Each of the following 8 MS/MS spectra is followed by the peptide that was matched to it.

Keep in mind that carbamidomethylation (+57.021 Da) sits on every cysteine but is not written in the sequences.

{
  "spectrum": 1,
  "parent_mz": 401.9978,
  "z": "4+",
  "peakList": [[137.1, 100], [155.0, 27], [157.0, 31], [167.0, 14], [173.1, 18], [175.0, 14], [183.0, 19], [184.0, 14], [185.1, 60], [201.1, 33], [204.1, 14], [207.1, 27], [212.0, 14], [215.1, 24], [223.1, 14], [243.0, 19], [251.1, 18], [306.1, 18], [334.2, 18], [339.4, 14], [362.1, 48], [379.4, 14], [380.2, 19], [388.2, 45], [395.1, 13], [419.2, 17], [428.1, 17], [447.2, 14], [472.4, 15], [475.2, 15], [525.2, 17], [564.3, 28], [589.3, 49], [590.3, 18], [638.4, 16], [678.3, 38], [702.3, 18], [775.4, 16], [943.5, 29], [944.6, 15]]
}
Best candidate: ALEVIK[Label:13C(6)15N(2)]PAHILQEK[Label:13C(6)15N(2)]
Confidence in the match: secure
PTMs: a heavy SILAC label on K6 and a heavy SILAC label on K14; From protein: Eukaryotic translation initiation factor 3 subunit A (EIF3A, Q14152); Location: 533-546
Assignments:
155.0: y(1)
525.2: y(4)
638.4: y(5)
775.4: y(6)
388.2: y(6)²⁺
943.5: y(8)
472.4: y(8)²⁺
185.1: b(2)
380.2: b(7)²⁺
137.1: y(1)-H2O
167.0: b(2)-H2O
475.2: b(9)-H2O²⁺
157.0: a(2)
395.1: b(4)-H2O or y(3)-NH3
944.6: y(8) isotope

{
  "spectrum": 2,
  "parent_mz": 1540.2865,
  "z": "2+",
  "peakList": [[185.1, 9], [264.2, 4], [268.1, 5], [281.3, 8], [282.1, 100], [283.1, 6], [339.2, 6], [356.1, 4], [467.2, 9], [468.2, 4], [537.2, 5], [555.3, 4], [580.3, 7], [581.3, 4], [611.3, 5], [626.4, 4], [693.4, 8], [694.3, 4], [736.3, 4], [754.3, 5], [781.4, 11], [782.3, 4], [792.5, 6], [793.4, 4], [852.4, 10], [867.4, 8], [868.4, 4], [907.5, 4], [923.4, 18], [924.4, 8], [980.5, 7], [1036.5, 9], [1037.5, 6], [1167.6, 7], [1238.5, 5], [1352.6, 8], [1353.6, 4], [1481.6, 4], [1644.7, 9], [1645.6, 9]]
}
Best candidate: ASEPGLAQLLVDQIYENAMIAAGLVDDPR[Label:13C(6)15N(4)]
Confidence in the match: secure
PTMs: a heavy SILAC label on R29; From protein: Heat shock protein 75 kDa, mitochondrial (TRAP1, Q12931); Location: 659-687
Assignments:
185.1: y(1)
282.1: y(2)
611.3: y(5)
781.4: y(7)
852.4: y(8)
923.4: y(9)
1036.5: y(10)
1167.6: y(11)
1238.5: y(12)
1352.6: y(13)
1481.6: y(14)
1644.7: y(15)
555.3: b(6)
626.4: b(7)
754.3: b(8)
867.4: b(9)
980.5: b(10)
264.2: y(2)-H2O
537.2: b(6)-H2O
736.3: b(8)-H2O
782.3: y(7) isotope
868.4: b(9) isotope
924.4: y(9) isotope
1037.5: y(10) isotope
1353.6: y(13) isotope
1645.6: y(15) isotope

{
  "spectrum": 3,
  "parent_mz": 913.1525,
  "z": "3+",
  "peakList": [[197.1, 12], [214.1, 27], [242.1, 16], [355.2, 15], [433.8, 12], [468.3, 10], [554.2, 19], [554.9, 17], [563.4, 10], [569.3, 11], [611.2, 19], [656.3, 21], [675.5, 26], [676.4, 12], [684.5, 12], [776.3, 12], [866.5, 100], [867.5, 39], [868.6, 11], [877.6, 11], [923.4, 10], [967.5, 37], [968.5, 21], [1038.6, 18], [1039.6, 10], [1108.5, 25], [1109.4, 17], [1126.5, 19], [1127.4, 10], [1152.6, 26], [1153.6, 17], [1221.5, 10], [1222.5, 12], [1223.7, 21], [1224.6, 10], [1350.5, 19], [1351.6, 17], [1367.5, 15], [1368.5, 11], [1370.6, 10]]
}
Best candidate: QILDWHFANLEFANATPLSTLSLK[Label:13C(6)15N(2)]
Confidence in the match: secure
PTMs: a heavy SILAC label on K24; From protein: Lysine-specific histone demethylase 1A (KDM1A, O60341); Location: 527-550
Assignments:
468.3: y(4)
569.3: y(5)
866.5: y(8)
433.8: y(8)²⁺
967.5: y(9)
1038.6: y(10)
1152.6: y(11)
1223.7: y(12)
1370.6: y(13)
242.1: b(2)
563.4: b(9)²⁺
1367.5: b(11)
684.5: b(11)²⁺
776.3: b(6)-NH3
923.4: b(7)-NH3
1108.5: b(9)-NH3
1221.5: b(10)-NH3
1350.5: b(11)-NH3
1126.5: b(20)-H2O²⁺
214.1: a(2)
355.2: y(3) or b(3)
656.3: b(5) or y(6)
867.5: y(8) isotope
968.5: y(9) isotope
1039.6: y(10) isotope
1109.4: b(9)-NH3 isotope
1153.6: y(11) isotope
1224.6: y(12) isotope
1351.6: b(11)-NH3 isotope
1368.5: b(11) isotope

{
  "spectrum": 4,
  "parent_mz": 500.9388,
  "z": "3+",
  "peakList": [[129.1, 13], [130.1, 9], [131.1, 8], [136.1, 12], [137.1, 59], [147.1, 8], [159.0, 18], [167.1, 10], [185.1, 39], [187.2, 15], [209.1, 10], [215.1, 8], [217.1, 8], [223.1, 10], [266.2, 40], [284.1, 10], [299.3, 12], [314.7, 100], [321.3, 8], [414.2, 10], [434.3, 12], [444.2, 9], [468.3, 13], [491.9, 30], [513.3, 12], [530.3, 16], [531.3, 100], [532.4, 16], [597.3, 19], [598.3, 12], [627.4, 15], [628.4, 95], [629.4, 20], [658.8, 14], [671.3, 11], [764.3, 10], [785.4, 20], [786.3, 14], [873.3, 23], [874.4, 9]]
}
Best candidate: K[Label:13C(6)15N(2)]FSAGGDSDPPLK[Label:13C(6)15N(2)]R[Label:13C(6)15N(4)]
Confidence in the match: secure
PTMs: a heavy SILAC label on K1, a heavy SILAC label on K13 and a heavy SILAC label on R14; From protein: Zinc finger CCCH domain-containing protein 11A (ZC3H11A, O75152); Location: 288-301
Assignments:
185.1: y(1)
321.3: y(2)
434.3: y(3)
531.3: y(4)
628.4: y(5)
314.7: y(5)²⁺
530.3: y(10)²⁺
284.1: b(2)
671.3: b(7)
873.3: b(9)
658.8: b(13)²⁺
167.1: y(1)-H2O
513.3: y(4)-H2O
266.2: y(4)²⁺ or b(2)-H2O
532.4: y(4) isotope
629.4: y(5) isotope
874.4: b(9) isotope

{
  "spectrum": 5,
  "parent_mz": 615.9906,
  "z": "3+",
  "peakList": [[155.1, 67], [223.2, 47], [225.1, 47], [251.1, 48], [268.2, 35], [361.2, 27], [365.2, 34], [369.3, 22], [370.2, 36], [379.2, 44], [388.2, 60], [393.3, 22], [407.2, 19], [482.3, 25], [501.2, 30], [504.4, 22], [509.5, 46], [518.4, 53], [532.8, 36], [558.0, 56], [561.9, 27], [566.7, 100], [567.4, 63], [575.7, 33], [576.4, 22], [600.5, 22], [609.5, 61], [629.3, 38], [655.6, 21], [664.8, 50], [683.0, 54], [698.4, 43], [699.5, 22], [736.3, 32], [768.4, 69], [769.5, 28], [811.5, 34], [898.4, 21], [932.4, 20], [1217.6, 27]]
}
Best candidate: YSHLQPGDHLTDITLK[Label:13C(6)15N(2)]
Confidence in the match: secure
PTMs: a heavy SILAC label on K16; From protein: Lysine--tRNA ligase (KARS1, Q15046); Location: 112-127
Assignments:
155.1: y(1)
268.2: y(2)
369.3: y(3)
482.3: y(4)
698.4: y(6)
811.5: y(7)
1217.6: y(11)
609.5: y(11)²⁺
561.9: y(15)³⁺
251.1: b(2)
388.2: b(3)
501.2: b(4)
629.3: b(5)
898.4: b(8)
518.4: b(9)²⁺
683.0: b(12)²⁺
600.5: y(11)-H2O²⁺
370.2: b(3)-H2O
223.2: a(2)
699.5: y(6) isotope

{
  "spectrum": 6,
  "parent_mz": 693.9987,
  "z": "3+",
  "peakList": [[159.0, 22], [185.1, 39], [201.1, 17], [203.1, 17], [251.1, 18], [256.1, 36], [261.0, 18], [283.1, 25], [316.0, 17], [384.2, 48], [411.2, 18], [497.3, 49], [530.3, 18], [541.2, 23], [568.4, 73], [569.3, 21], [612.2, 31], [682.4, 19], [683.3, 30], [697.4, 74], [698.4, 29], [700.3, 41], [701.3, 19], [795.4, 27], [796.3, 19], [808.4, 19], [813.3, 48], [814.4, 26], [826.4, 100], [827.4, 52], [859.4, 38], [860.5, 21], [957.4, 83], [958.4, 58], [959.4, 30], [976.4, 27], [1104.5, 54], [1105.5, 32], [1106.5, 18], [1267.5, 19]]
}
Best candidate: QQWDAAIYFMEEALQAR[Label:13C(6)15N(4)]
Confidence in the match: secure
PTMs: a heavy SILAC label on R17; From protein: Dynamin-like GTPase OPA1, mitochondrial (OPA1, O60313); Location: 739-755
Assignments:
185.1: y(1)
256.1: y(2)
384.2: y(3)
497.3: y(4)
568.4: y(5)
697.4: y(6)
826.4: y(7)
957.4: y(8)
1104.5: y(9)
1267.5: y(10)
700.3: b(6)
813.3: b(7)
808.4: y(7)-H2O
541.2: b(4)-NH3
612.2: b(5)-NH3
795.4: b(7)-H2O
530.3: a(4)
683.3: b(6)-NH3 or b(11)-H2O²⁺
976.4: b(8) or y(16)²⁺
159.0: imm(W)
569.3: y(5) isotope
698.4: y(6) isotope
701.3: b(6) isotope
814.4: b(7) isotope
827.4: y(7) isotope
958.4: y(8) isotope
1105.5: y(9) isotope

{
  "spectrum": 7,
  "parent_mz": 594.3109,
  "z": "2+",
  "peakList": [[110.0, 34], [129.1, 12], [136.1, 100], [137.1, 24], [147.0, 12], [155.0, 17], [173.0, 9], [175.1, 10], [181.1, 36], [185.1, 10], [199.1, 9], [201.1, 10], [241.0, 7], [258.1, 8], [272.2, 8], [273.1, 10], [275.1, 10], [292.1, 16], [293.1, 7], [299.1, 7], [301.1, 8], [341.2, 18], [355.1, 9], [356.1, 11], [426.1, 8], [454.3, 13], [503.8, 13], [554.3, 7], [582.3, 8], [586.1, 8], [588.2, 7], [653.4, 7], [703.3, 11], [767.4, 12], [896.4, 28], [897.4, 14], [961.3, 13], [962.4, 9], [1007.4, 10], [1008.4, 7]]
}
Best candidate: YQENAQLSVK[Label:13C(6)15N(2)]
Confidence in the match: secure
PTMs: a heavy SILAC label on K10; From protein: HAUS augmin-like complex subunit 6 (HAUS6, Q7Z4H7); Location: 190-199
Assignments:
155.0: y(1)
341.2: y(3)
454.3: y(4)
582.3: y(5)
653.4: y(6)
767.4: y(7)
896.4: y(8)
292.1: b(2)
1007.4: y(9)-NH3
503.8: y(9)-H2O²⁺
275.1: b(2)-NH3
588.2: b(5)-H2O
897.4: y(8) isotope
1008.4: y(9)-NH3 isotope

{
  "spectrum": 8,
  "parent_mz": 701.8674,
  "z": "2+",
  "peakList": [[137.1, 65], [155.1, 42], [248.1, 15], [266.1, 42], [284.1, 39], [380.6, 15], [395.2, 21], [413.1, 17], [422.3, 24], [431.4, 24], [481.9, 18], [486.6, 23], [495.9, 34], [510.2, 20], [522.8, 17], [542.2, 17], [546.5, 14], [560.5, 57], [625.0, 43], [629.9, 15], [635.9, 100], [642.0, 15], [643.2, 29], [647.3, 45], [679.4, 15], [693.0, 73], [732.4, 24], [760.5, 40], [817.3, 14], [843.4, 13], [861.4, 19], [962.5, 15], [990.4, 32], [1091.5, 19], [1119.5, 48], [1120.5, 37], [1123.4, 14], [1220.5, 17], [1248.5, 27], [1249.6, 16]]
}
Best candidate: IR[Label:13C(6)15N(4)]TEHLTEEEK[Label:13C(6)15N(2)]
Confidence in the match: secure
PTMs: a heavy SILAC label on R2 and a heavy SILAC label on K11; From protein: Ankyrin repeat domain-containing protein 13A (ANKRD13A, Q8IZ07); Location: 280-290
Assignments:
155.1: y(1)
284.1: y(2)
413.1: y(3)
542.2: y(4)
643.2: y(5)
1123.4: y(9)
510.2: b(4)
647.3: b(5)
760.5: b(6)
861.4: b(7)
431.4: b(7)²⁺
990.4: b(8)
495.9: b(8)²⁺
1119.5: b(9)
560.5: b(9)²⁺
1248.5: b(10)
625.0: b(10)²⁺
137.1: y(1)-H2O
266.1: y(2)-H2O
395.2: y(3)-H2O
843.4: b(7)-H2O
732.4: a(6)
962.5: a(8)
1091.5: a(9)
1220.5: a(10)
693.0: prec-H2O²⁺
1120.5: b(9) isotope
1249.6: b(10) isotope

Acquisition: The sample under study is from Homo sapiens. Human Hsp90β phosphorylation at two linker serines was measured in cultured cell lines by targeted mass spectrometry, and compared across stresses, drugs and cellular compartments. Wild type and a non-phosphorylatable double alanine mutant were also compared for interacting proteins. The instrument in this experiment was Orbitrap Fusion. Fragments were measured at unit resolution, so match them within 0.5 m/z.